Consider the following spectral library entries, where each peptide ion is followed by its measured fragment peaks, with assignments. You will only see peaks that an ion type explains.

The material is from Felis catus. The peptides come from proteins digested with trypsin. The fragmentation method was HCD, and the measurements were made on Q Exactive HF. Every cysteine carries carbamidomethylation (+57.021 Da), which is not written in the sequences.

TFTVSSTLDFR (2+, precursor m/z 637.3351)
[120.081, 69] imm. F
[158.093, 9] y1-NH3
[175.119, 44] y1
[221.129, 100] a2
[249.124, 35] b2
[305.161, 7] y2-NH3
[312.156, 10] TLD-H2O internal
[322.187, 75] y2
[330.168, 7] TLD internal
[332.161, 27] b3-H2O
[350.171, 8] b3
[376.186, 7] LDF internal
[738.380, 11] y6
[825.412, 46] y7
[924.480, 14] y8
[1025.527, 26] y9
P(correct): 0.99

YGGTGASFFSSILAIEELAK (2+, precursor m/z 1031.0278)
[147.113, 85] y1
[198.088, 55] GGT-H2O internal
[201.123, 91] y2-NH3
[216.098, 74] GGT internal
[218.150, 71] y2
[221.093, 98] b2
[278.115, 52] b3
[331.235, 30] y3
[361.152, 27] b4-H2O
[372.178, 29] IEE internal
[443.212, 59] AIEE internal
[460.278, 52] y4
[489.211, 55] b6-H2O
[589.324, 100] y5
[702.403, 62] y6
[773.440, 67] y7
[886.525, 62] y8
[1086.637, 23] y10
[1173.664, 90] y11
[1320.734, 74] y12
[1467.814, 23] y13
[1554.824, 27] y14
P(correct): 0.99